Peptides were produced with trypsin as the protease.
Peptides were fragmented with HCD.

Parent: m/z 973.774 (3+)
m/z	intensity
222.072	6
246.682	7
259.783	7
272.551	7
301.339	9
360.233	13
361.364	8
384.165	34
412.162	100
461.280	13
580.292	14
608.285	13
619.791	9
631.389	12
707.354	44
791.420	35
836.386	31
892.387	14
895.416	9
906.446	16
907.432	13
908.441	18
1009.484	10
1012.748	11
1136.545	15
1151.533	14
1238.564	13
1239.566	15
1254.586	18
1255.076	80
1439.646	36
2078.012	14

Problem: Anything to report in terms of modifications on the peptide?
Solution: Yes. Reportable: cyclisation to pyroglutamate on the N-terminus and carbamidomethylation on C20.

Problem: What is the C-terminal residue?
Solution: It is arginine (R).

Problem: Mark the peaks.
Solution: 360.233 -> y_3, 384.165 -> a_3, 412.162 -> b_3, 461.280 -> y_4, 580.292 -> a_5, 608.285 -> b_5, 619.791 -> y_11^2, 631.389 -> y_6, 707.354 -> b_6, 791.420 -> y_7, 836.386 -> b_7, 892.387 -> y_16^2, 906.446 -> y_8, 907.432 -> b_8, 1136.545 -> b_10, 1151.533 -> y_10, 1238.564 -> y_11, 1239.566 -> y_11 isotope, 1254.586 -> y_23^2, 1439.646 -> y_13

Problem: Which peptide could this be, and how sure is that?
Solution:
* (-17.03)-QYHPVVEATQNTESNSNMDC(+57.02)GLTGKR, 99%

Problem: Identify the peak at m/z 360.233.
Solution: m/z 360.233 is identified as y_3, representing the last 3 residues (GKR), charge 1+.

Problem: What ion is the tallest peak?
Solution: m/z: 412.162 | Ion: b_3 | Description: the first 3 residues (QYH), charge 1+